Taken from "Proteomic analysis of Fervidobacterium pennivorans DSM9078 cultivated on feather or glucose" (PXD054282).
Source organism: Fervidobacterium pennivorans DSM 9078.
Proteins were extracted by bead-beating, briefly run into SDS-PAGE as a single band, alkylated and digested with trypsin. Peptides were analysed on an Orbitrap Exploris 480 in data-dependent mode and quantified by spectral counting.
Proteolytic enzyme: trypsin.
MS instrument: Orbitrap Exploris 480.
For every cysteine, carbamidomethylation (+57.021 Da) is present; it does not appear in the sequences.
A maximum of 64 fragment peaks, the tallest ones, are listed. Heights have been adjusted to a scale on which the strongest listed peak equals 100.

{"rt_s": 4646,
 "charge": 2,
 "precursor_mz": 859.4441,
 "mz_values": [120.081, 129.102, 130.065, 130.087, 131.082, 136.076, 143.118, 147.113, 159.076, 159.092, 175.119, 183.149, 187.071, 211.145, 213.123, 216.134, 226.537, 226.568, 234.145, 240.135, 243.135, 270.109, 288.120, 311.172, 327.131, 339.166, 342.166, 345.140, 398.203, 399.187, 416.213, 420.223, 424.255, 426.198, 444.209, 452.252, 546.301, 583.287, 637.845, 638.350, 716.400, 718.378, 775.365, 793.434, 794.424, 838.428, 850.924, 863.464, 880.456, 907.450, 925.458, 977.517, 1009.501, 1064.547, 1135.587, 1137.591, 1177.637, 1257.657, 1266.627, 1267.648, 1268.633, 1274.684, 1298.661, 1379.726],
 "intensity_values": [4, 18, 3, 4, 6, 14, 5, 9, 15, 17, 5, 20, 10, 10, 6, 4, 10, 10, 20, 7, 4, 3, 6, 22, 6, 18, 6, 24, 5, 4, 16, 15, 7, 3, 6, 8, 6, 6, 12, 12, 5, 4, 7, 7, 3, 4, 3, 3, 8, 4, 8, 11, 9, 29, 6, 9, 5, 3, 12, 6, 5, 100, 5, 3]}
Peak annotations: 129.10 = y(1)-H2O, 130.09 = y(1)-NH3, 136.08 = imm. Y, 147.11 = y(1), 159.09 = imm. W, 216.13 = y(2)-H2O, 234.15 = y(2), 311.17 = a(4), 339.17 = b(4), 420.22 = y(3), 424.26 = a(5), 452.25 = b(5), 583.29 = y(4), 838.43 = b(8), 850.92 = parent-NH3++, 880.46 = y(7), 907.45 = b(9)-H2O, 925.46 = b(9), 1009.50 = y(8), 1135.59 = b(11), 1137.59 = y(9), 1266.63 = y(10), 1298.66 = b(12), 1379.73 = y(11)
Proposed sequence: [Gln->pyro-Glu]-QGGIIEKESPLYWSK [99%]
Modified residues: cyclisation to pyroglutamate on the N-terminus
Chemical formula: C80H120N18O24
Explained intensity: 36%
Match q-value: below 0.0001
Protein match: Large ribosomal subunit protein uL24 (rplX, H9UD86)
Protein positions: 55-69